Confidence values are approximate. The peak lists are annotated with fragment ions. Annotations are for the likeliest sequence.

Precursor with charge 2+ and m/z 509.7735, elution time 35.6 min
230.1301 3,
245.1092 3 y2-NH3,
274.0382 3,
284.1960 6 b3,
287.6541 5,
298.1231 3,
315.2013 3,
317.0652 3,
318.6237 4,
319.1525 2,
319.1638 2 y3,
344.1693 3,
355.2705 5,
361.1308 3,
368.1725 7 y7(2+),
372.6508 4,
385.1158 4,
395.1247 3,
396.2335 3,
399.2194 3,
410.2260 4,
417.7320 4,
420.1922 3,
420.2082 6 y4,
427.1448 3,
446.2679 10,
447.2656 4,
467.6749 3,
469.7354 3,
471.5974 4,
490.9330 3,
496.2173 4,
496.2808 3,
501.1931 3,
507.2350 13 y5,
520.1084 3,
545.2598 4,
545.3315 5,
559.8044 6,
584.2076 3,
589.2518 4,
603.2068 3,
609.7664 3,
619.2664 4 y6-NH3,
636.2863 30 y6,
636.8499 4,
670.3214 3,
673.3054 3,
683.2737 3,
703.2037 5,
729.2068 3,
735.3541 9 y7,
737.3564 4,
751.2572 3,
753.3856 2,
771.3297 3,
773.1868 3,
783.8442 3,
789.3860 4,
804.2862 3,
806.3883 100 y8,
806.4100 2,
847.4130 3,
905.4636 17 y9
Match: LVAVESTGDK 0.99
PTMs: none
Formula: C43H75N11O17
Theoretical neutral mass: 1017.5342 Da
Error: -1.8 ppm
Backbone bonds with an ion: 7 of 9
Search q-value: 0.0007
Protein: Elongation factor Ts (tsf, B8GWS2)
Residues: 173-182
Precursor neutral mass: 1017.532 Da
Specificity: one end was not made by the enzyme

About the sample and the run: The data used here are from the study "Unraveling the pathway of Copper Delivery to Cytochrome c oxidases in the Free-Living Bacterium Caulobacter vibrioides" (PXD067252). Sample from Caulobacter vibrioides NA1000. Experimental condition: strain: NA1000; material: whole cells. The digesting enzyme was trypsin. Measured on timsTOF Pro.